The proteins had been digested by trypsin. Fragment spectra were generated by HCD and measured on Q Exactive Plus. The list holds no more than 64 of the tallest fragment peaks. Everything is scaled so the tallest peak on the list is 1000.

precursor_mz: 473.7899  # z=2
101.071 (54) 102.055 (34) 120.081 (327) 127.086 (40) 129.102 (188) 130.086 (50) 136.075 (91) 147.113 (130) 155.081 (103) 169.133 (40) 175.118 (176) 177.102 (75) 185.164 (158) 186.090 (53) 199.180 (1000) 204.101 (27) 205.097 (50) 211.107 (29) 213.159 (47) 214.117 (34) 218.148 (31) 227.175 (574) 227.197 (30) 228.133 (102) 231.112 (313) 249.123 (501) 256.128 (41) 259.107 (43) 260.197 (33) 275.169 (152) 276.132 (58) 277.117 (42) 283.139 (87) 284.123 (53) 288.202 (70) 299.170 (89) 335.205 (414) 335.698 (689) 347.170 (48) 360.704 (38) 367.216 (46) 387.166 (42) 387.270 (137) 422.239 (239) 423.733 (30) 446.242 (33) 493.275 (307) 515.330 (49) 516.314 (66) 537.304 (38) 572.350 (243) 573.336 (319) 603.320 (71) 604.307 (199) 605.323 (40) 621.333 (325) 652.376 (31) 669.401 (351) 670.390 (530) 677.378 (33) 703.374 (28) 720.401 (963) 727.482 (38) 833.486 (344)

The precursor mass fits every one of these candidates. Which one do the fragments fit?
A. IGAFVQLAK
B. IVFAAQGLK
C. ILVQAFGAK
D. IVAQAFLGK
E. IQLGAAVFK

C - ILVQAFGAK.

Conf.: almost certain, 99%
Peak assignments:
147.113  y1
218.148  y2
275.169  y3
422.239  y4
493.275  y5
621.333  y6
720.401  y7
360.704  y7 2+
833.486  y8
227.175  b2
129.102  y1-H2O
130.086  y1-NH3
604.307  y6-NH3
703.374  y7-NH3
199.180  a2
177.102  FG-CO internal
185.164  LV-CO internal
205.097  FG internal
213.159  LV internal
228.133  VQ internal
276.132  AFG internal
299.170  VQA internal
347.170  QAF internal
101.071  imm(Q)
120.081  imm(F)
Looks chimeric with: EFPGQVLR/2 at m/z 473.26, with y1 175.118, b2 277.117, y2 288.202, y3 387.270, y4 515.330, y5 572.350, y6 669.401